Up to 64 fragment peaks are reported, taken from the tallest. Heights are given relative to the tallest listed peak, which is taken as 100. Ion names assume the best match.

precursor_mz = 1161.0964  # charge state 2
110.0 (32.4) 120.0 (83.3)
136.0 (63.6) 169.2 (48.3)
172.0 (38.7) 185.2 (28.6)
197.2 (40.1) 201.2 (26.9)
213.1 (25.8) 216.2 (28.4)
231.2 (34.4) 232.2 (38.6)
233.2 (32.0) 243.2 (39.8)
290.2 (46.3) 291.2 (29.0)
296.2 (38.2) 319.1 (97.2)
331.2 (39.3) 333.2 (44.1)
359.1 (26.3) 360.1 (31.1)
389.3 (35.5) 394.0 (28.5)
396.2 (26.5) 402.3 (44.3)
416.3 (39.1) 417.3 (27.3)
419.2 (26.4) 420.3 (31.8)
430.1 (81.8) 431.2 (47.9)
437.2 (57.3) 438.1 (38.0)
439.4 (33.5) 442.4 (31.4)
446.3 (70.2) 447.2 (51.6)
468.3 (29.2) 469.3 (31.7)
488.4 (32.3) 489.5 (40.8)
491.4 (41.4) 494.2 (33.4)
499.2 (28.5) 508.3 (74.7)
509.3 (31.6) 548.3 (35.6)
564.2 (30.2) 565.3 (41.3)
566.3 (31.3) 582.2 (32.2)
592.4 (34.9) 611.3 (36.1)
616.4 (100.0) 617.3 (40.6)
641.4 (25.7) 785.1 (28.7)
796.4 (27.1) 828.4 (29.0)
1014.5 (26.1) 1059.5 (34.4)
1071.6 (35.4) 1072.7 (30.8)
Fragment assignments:
- 232.2: y2
- 333.2: y3
- 446.3: y4
- 616.4: y6
- 828.4: y8
- 1071.6: y10
- 172.0: b2
- 319.1: b3
- 430.1: b5-NH3
- 419.2: a5
- 120.0: immonium F
- 136.0: immonium Y
- 617.3: y6+i
Likeliest peptide: NGFAGYPVVTEDNELVGIITGR, 90%
Mods: none
Theoretical neutral mass: 2320.1699 Da
Precursor error: +3.6 ppm
Intensity explained: 29%
Bonds covered: 8 of 21
Measured neutral mass: 2320.178 Da
Residues the ladder does not order: N1-G2, A4-D12, N13-E14, L15-V16, G17-I18, G21-R22

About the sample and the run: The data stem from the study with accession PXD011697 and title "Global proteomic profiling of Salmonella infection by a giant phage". The sample material stems from Salmonella phage SPN3US. Digestion was done with trypsin. The peptides were measured on Orbitrap Fusion Lumos. Fragment tolerance: 0.5 m/z.